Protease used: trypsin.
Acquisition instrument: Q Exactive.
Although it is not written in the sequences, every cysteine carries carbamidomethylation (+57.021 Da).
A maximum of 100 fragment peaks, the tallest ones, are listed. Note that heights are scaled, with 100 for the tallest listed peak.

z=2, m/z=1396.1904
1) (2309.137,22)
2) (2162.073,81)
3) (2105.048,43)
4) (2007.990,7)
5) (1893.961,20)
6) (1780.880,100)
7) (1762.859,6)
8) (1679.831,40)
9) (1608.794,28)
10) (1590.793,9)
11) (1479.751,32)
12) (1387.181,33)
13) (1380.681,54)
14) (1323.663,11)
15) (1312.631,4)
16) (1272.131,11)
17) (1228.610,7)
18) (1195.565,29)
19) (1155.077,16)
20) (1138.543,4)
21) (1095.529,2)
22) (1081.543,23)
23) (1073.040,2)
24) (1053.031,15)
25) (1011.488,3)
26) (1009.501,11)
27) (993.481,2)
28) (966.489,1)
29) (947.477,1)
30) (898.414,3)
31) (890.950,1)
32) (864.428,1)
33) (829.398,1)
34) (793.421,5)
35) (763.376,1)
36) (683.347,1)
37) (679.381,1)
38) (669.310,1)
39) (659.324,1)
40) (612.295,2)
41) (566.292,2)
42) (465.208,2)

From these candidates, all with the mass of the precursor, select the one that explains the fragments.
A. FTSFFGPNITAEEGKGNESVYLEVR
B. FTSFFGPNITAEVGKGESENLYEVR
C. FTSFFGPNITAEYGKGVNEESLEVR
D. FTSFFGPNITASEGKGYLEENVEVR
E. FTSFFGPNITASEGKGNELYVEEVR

Candidate B: FTSFFGPNITAEVGKGESENLYEVR. The b and y ion matches total 21 for A, 27 for B, 20 for C, 17 for D and 17 for E.

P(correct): 99%
Annotated peaks: 566.292 (y4), 669.310 (b6-H2O), 679.381 (y5), 793.421 (y6), 890.950 (y16 2+), 898.414 (b8), 947.477 (y17 2+), 993.481 (b9-H2O), 1009.501 (y8), 1011.488 (b9), 1053.031 (y19 2+), 1073.040 (y20-NH3 2+), 1081.543 (y20 2+), 1095.529 (b10-NH3), 1138.543 (y9), 1155.077 (y21 2+), 1195.565 (y10), 1228.610 (y22 2+), 1272.131 (y23 2+), 1312.631 (b12), 1323.663 (y11), 1380.681 (y12), 1387.181 (precursor-H2O 2+), 1479.751 (y13), 1590.793 (y14-H2O), 1608.794 (y14), 1679.831 (y15), 1762.859 (y16-H2O), 1780.880 (y16), 1893.961 (y17), 2007.990 (y18), 2105.048 (y19), 2162.073 (y20), 2309.137 (y21)